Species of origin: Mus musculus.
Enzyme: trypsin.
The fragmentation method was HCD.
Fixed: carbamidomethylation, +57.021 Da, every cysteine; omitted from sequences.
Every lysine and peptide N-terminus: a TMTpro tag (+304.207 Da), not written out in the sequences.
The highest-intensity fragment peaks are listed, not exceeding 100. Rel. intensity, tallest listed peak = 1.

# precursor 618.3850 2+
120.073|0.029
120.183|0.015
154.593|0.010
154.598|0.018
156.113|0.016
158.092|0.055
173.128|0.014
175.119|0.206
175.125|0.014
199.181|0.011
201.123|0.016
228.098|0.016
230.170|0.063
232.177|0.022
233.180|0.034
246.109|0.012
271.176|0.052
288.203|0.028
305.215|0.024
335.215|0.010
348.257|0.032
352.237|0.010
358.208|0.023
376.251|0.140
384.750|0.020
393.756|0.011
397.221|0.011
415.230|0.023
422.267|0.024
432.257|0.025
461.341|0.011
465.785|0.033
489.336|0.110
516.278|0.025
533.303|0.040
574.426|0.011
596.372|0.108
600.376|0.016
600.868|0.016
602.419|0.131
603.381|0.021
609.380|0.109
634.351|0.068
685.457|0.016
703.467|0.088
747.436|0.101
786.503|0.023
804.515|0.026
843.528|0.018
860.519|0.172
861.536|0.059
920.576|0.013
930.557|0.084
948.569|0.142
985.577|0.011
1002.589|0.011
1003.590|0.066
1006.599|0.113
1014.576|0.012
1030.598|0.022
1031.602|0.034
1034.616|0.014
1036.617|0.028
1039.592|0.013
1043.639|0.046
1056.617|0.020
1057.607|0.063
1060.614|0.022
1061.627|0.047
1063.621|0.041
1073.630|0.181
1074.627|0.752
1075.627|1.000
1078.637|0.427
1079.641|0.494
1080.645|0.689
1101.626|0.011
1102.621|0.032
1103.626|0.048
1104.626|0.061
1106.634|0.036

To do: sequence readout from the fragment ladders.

Precursor m/z 618.3850, charge 2+, neutral mass 1234.755 Da.

From the C-terminus, the y series, with water plus one proton (19.018) as its origin:
y1 175.119: +156.101 = R
y2 288.203: +113.084 = L/I
y4 432.257: +144.054 = possibly G + S
y5 533.303: +101.046 = T
y6 634.351: +101.048 = T
y7 747.436: +113.085 = L/I
y8 860.519: +113.083 = L/I
Difference between MH+ and the last y ion: 375.24 = A with the terminal +304.21

Reading from the N-terminal end, the b series starts at a proton (1.007):
b1 376.251: +375.244 = A with the terminal +304.21
b2 489.336: +113.085 = L/I
b3 602.419: +113.083 = L/I
b4 703.467: +101.048 = T
b5 804.515: +101.048 = T
b6 861.536: +57.021 = G
b7 948.569: +87.033 = S
Taking water and the last b ion from MH+ leaves 269.18 = possibly L/I + R

Spectrum assigned to ALLTTGSLR (calc. 1234.757 Da). The steps do not tell L from I, so the letters chosen there are not shown by the ladders.

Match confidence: 0.99
Fragment matches: 158.092 y1-NH3+, 175.119 y1+, 228.098 int TGS-H2O, 246.109 int TGS, 271.176 y2-NH3+, 288.203 y2+, 305.215 cleaved tag, 348.257 a1+, 358.208 y3-NH3+, 376.251 b1+, 415.230 y4-NH3+, 432.257 y4+, 461.341 a2+, 489.336 b2+, 516.278 y5-NH3+, 533.303 y5+, 574.426 a3+, 602.419 b3+, 609.380 parent-H2O++, 634.351 y6+, 685.457 b4-H2O+, 703.467 b4+, 747.436 y7+, 786.503 b5-H2O+, 804.515 b5+, 843.528 b6-H2O+, 860.519 y8+, 861.536 b6+, 920.576 a7+, 930.557 b7-H2O+, 948.569 b7+, 1043.639 b8-H2O+